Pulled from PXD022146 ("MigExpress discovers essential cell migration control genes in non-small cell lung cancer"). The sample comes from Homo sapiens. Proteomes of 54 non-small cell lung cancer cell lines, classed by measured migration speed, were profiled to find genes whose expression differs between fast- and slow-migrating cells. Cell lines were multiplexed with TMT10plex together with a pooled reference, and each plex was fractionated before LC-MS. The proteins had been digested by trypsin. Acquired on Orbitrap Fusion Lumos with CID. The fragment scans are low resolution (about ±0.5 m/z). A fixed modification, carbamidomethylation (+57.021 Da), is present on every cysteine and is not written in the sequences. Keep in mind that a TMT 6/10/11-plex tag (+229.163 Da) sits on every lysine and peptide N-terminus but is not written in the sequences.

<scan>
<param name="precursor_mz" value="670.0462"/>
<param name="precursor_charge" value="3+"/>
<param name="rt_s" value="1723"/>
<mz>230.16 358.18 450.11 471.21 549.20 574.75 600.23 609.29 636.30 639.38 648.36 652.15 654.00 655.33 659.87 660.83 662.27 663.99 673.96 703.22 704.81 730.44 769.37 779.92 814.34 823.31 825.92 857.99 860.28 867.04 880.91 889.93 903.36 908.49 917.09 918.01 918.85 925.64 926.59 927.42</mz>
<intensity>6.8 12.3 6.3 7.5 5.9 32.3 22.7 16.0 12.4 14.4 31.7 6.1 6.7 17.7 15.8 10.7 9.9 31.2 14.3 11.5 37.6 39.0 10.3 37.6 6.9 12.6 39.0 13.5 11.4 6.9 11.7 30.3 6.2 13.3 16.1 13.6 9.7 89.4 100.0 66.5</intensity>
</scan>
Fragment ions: 450.11 y(4), 549.20 y(5) +V, 662.27 y(6) +I, 574.75 y(8)²⁺ +KE, 639.38 y(9)²⁺ +E, 704.81 y(10)²⁺ +M, 769.37 y(11)²⁺ +E, 825.92 y(12)²⁺ +L, 358.18 b(1) +Q, 471.21 b(2) +L, 600.23 b(3) +E, 860.28 b(5) +ME, 609.29 b(6)²⁺ +K, 673.96 b(7)²⁺ +E, 730.44 b(8)²⁺ +I, 779.92 b(9)²⁺ +V, 823.31 b(10)²⁺ +S, 867.04 b(11)²⁺ +S, 814.34 b(10)-H2O²⁺, 857.99 b(11)-H2O²⁺, 908.49 b(12)-H2O²⁺, 663.99 parent-H2O³⁺
Suggested sequence: QLEMEKEIVSSTR
Assignment confidence: 0.99
Molecular formula: C80[13C]8H152N20[15N]2O28S; Error: +4.6 ppm; Backbone bonds with an ion: 11 of 12; Source protein: Early endosome antigen 1 (EEA1, Q15075); Precursor neutral mass: 2007.117 Da